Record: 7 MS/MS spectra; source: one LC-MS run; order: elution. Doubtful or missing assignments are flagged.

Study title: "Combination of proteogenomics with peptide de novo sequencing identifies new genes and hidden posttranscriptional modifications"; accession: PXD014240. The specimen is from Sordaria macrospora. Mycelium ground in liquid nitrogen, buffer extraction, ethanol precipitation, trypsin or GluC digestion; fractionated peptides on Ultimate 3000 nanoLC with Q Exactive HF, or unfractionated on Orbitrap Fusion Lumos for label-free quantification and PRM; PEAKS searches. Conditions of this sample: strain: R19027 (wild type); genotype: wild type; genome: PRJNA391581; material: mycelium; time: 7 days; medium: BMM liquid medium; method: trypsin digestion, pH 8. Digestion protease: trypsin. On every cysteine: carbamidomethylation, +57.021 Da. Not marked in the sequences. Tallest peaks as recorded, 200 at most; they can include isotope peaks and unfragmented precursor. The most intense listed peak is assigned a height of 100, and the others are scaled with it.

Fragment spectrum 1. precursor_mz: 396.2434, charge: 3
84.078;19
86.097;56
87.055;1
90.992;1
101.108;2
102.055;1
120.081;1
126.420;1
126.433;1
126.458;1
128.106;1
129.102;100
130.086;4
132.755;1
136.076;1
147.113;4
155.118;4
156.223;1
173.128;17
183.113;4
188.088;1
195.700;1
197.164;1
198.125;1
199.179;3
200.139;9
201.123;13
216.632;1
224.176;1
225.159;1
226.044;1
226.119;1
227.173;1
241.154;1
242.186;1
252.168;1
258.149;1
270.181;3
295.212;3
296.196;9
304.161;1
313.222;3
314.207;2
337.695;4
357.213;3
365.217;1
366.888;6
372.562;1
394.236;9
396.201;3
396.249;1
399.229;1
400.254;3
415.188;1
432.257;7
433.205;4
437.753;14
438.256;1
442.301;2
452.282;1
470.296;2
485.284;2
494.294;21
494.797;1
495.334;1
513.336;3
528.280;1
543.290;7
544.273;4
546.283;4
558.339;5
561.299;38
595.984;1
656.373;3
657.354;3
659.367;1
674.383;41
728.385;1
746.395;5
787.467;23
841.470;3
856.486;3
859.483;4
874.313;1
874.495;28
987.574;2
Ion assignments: no assignments
Match: none found

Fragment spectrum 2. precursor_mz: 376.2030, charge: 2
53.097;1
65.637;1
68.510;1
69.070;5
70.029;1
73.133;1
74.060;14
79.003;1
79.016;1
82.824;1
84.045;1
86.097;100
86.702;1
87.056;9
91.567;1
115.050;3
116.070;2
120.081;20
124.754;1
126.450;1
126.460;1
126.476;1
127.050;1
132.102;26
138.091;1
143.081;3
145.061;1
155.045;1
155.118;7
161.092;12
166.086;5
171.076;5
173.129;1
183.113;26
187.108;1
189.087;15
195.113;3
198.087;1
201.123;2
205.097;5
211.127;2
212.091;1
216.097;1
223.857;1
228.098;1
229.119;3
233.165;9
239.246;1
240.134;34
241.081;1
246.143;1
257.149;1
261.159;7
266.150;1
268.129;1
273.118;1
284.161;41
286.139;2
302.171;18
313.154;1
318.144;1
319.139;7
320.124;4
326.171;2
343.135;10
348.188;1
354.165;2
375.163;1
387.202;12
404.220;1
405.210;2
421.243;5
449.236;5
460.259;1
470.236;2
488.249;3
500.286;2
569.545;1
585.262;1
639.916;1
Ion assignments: no assignments
Match: no peptide assigned

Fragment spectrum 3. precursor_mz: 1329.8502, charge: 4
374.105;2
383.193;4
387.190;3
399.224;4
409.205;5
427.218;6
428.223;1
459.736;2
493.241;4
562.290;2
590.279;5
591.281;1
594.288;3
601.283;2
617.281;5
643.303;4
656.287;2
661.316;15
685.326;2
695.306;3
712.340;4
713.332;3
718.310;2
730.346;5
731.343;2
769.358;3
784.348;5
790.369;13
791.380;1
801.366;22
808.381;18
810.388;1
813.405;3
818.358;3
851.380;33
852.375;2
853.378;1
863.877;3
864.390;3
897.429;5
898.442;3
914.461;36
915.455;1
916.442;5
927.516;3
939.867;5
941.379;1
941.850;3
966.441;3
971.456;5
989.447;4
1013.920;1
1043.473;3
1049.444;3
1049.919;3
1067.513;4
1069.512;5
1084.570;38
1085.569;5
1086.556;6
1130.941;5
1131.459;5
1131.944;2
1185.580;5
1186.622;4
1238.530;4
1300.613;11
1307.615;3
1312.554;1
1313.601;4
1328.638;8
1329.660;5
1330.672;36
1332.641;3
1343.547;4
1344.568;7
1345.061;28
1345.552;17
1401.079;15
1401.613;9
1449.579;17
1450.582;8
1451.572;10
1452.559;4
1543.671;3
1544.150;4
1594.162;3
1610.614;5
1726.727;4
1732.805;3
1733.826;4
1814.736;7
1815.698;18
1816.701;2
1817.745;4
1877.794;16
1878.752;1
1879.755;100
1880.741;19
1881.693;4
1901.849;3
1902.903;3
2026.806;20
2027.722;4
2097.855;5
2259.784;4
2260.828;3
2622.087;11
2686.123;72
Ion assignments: no assignments
Match: unknown

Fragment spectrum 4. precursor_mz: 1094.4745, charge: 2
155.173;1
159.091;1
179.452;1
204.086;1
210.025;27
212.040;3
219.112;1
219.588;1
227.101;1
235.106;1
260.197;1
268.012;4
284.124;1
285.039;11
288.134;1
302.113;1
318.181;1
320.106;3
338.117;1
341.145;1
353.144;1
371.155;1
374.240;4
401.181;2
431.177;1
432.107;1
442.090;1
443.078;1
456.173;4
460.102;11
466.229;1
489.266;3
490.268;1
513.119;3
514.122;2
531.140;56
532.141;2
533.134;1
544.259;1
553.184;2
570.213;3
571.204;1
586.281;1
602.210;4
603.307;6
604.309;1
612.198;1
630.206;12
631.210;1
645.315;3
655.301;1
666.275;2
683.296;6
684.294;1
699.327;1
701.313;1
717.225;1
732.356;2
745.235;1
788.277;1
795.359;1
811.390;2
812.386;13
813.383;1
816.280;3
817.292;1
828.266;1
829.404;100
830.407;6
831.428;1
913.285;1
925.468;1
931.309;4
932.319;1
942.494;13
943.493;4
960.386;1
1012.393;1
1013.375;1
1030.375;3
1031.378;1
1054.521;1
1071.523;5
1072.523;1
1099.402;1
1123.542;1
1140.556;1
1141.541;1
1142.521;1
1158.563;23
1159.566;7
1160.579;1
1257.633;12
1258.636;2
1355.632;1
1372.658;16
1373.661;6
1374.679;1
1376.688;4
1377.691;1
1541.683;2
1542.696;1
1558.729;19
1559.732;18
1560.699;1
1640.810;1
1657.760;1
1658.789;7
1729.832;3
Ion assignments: no assignments
Match: no confident match

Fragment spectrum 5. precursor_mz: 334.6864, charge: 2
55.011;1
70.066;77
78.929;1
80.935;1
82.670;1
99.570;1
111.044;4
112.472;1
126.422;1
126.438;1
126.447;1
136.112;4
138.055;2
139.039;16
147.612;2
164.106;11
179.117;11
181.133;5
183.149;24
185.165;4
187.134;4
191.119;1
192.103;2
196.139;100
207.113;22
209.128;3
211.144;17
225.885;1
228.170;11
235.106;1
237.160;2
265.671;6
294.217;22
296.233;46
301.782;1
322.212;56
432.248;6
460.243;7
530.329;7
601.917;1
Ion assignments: no assignments
Match: none found

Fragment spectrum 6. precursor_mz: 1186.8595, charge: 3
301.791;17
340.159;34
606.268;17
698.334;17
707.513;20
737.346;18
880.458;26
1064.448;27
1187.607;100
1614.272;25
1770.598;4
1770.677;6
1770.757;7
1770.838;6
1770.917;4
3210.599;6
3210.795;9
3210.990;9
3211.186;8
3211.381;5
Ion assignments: no assignments
Match: unassigned

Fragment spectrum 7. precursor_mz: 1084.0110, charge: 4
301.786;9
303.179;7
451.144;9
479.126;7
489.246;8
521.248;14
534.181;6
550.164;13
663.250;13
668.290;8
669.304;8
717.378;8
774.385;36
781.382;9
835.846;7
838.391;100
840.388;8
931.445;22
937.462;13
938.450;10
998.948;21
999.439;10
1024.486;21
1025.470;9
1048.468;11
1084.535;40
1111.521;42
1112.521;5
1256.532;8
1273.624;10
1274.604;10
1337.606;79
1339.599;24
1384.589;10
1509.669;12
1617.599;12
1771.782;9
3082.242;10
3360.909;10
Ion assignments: no assignments
Match: unknown